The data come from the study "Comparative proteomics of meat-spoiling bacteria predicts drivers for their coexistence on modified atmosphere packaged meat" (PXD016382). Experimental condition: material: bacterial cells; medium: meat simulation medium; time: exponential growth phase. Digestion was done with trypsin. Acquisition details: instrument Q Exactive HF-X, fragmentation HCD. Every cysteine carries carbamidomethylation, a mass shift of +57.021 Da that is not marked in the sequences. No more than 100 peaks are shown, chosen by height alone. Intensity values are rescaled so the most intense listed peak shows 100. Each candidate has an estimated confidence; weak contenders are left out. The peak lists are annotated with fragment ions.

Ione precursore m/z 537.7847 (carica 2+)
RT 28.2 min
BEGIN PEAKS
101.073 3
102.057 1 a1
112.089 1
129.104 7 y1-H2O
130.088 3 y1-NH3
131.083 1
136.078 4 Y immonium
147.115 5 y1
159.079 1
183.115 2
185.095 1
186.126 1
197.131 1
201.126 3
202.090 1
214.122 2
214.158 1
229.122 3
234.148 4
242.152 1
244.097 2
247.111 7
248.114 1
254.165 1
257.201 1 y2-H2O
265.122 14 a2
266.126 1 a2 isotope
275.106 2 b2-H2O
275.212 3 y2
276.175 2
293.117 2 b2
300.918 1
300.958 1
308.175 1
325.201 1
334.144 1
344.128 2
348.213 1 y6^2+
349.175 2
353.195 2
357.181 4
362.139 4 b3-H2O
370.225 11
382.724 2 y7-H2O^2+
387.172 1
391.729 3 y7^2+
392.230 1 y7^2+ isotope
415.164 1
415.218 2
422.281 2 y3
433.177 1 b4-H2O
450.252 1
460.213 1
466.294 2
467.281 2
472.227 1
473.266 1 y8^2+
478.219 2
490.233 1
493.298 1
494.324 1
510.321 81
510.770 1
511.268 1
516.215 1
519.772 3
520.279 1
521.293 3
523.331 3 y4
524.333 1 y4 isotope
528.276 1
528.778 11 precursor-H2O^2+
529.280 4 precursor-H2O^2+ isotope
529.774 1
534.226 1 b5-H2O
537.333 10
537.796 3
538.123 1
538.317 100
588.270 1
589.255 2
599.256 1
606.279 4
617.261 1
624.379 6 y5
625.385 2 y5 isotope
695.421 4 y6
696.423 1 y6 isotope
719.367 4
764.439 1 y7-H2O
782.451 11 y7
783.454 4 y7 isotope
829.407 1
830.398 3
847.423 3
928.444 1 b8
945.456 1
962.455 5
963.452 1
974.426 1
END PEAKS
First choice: EYSATTFKK
Confidence: 99%
Mods: none
Molecular formula: C49H75N11O16
Intensity explained: 26%
Protein: DNA topoisomerase 1 (topA, A0AAW9K402)
Location: 326-334
Taxon: Carnobacterium maltaromaticum
Measured neutral mass: 1073.555 Da
Stretches of unproven order: none
Likely interfering peptide: LDQLQEDSK, 2+, precursor 538.27. Ions: 229.122 is b2, 234.148 is y2, 349.175 is y3, 357.181 is b3, 478.219 is y4, 606.279 is y5, 719.367 is y6, 847.423 is y7, 962.455 is y8